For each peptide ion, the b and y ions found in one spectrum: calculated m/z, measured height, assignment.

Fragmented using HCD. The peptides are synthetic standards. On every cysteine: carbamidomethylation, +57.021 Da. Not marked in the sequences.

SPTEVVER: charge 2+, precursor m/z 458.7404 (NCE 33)
175.12, 18 = y1
185.09, 22 = b2
286.14, 5 = b3
304.16, 9 = y2
403.23, 27 = y3
415.22, 30 = y7^2
502.30, 55 = y4
613.32, 7 = b6
631.34, 59 = y5
732.39, 100 = y6
742.36, 11 = b7
829.44, 6 = y7

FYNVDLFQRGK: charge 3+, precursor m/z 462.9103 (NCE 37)
147.11, 3 = y1
204.13, 6 = y2
311.14, 13 = b2
318.18, 10 = y5^2
360.24, 15 = y3
374.73, 13 = y6^2
425.18, 7 = b3
432.24, 16 = y7^2
481.77, 9 = y8^2
488.29, 47 = y4
524.25, 1 = b4
538.80, 7 = y9^2
635.36, 81 = y5
748.45, 63 = y6
863.47, 100 = y7
962.54, 19 = y8
1076.58, 5 = y9

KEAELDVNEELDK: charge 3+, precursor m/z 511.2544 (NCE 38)
147.11, 43 = y1
258.14, 19 = b2
262.14, 76 = y2
329.18, 11 = b3
375.22, 46 = y3
458.22, 43 = b4
504.27, 28 = y4
571.31, 29 = b5
633.31, 32 = y5
686.34, 100 = b6
747.35, 55 = y6
785.40, 11 = b7
846.42, 7 = y7
961.45, 3 = y8

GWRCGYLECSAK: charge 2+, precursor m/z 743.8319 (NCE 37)
147.11, 100 = y1
218.15, 51 = y2
244.11, 19 = b2
305.18, 37 = y3
390.67, 3 = b6^2
400.21, 27 = b3
447.21, 9 = b7^2
465.21, 37 = y4
511.73, 5 = b8^2
560.24, 8 = b4
594.26, 16 = y5
617.26, 11 = b5
707.34, 14 = y6
715.32, 4 = y11^2
780.32, 51 = b6
893.41, 48 = b7
927.42, 6 = y8
1022.45, 75 = b8
1087.45, 5 = y9
1182.48, 7 = b9
1269.51, 13 = b10
1340.55, 6 = b11

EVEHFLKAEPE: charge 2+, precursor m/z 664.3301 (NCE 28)
148.06, 8 = y1
229.12, 5 = b2
245.11, 100 = y2
374.16, 3 = y3
485.75, 15 = y8^2
495.22, 7 = b4
542.28, 3 = b9^2
550.27, 11 = y9^2
573.29, 6 = y5
590.80, 9 = b10^2
599.81, 4 = y10^2
642.29, 9 = b5
686.37, 9 = y6
755.37, 9 = b6
833.44, 9 = y7
883.47, 4 = b7
954.50, 7 = b8
970.50, 4 = y8
1083.55, 38 = b9
1099.54, 3 = y9

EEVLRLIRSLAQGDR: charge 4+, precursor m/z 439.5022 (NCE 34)
174.09, 1 = y3^2
175.12, 42 = y1
259.09, 2 = b2
290.15, 7 = y2
347.17, 55 = y3
428.92, 32 = y11^3
451.74, 6 = y8^2
466.62, 78 = y12^3
475.23, 23 = y4
499.64, 100 = y13^3
508.29, 8 = y9^2
542.65, 35 = y14^3
546.26, 9 = y5
564.83, 14 = y10^2
640.89, 15 = b11^2
659.35, 2 = y6
746.38, 3 = y7

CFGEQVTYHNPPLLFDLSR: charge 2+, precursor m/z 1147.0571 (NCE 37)
175.12, 18 = y1
262.15, 8 = y2
308.11, 12 = b2
365.13, 18 = b3
375.24, 45 = y3
490.26, 7 = y4
494.17, 14 = b4
622.23, 9 = b5
750.41, 6 = y6
960.55, 17 = y8
1057.60, 100 = y9
1171.65, 36 = y10
1308.71, 30 = y11
1471.77, 13 = y12
1572.82, 14 = y13

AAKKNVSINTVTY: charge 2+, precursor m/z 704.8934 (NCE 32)
143.08, 11 = b2
182.08, 42 = y1
271.18, 4 = b3
283.13, 100 = y2
382.20, 3 = y3
399.27, 6 = b4
406.75, 3 = b8^2
463.77, 11 = b9^2
513.31, 10 = b5
514.30, 28 = b10^2
563.83, 11 = b11^2
612.38, 23 = b6
614.36, 10 = b12^2
699.41, 11 = b7
710.37, 2 = y6
812.50, 20 = b8
926.54, 12 = b9
1027.59, 11 = b10
1126.66, 16 = b11
1227.71, 1 = b12

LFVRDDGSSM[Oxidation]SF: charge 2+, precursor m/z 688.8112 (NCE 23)
166.09, 23 = y1
253.12, 100 = y2
261.16, 27 = b2
360.23, 4 = b3
400.15, 23 = y3
445.72, 1 = b8^2
487.19, 17 = y4
489.24, 7 = b9^2
516.33, 11 = b4
558.73, 4 = y10^2
562.76, 39 = b10^2
606.27, 64 = b11^2
631.24, 6 = y6
631.36, 6 = b5
632.27, 5 = y11^2
746.27, 2 = y7
746.38, 17 = b6
803.40, 15 = b7
861.29, 4 = y8
890.44, 39 = b8
977.47, 39 = b9
1017.39, 12 = y9
1116.46, 23 = y10
1124.50, 79 = b10
1211.54, 13 = b11
1263.53, 3 = y11

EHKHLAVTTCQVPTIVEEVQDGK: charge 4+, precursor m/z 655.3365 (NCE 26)
147.11, 10 = y1
204.13, 10 = y2
267.11, 8 = b2
319.16, 12 = y3
323.18, 8 = b5^2
393.20, 22 = b10^3
435.88, 8 = b11^3
447.22, 10 = y4
452.22, 8 = y8^2
509.28, 22 = b9^2
546.29, 25 = y5
589.29, 70 = b10^2
607.82, 85 = y11^2
648.67, 15 = b17^3
653.32, 100 = b11^2
675.33, 43 = y6
702.86, 95 = b12^2
801.91, 40 = b14^2
804.37, 70 = y7
858.45, 38 = b15^2
903.44, 50 = y8
907.98, 12 = b16^2
1016.53, 12 = y9
1017.55, 8 = b9
1037.03, 10 = b18^2
1117.57, 10 = y10
1214.63, 88 = y11

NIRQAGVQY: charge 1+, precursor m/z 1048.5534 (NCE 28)
310.14, 20 = y2
384.24, 74 = b3
512.29, 32 = b4
537.27, 14 = y5
665.33, 22 = y6
739.42, 19 = b7
821.43, 20 = y7
867.48, 100 = b8

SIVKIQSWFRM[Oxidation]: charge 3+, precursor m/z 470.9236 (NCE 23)
201.12, 11 = b2
469.22, 6 = y3
556.29, 7 = y8^2
605.82, 100 = y9^2
655.30, 3 = y4
662.37, 2 = y10^2
742.33, 4 = y5
870.39, 2 = y6
983.48, 4 = y7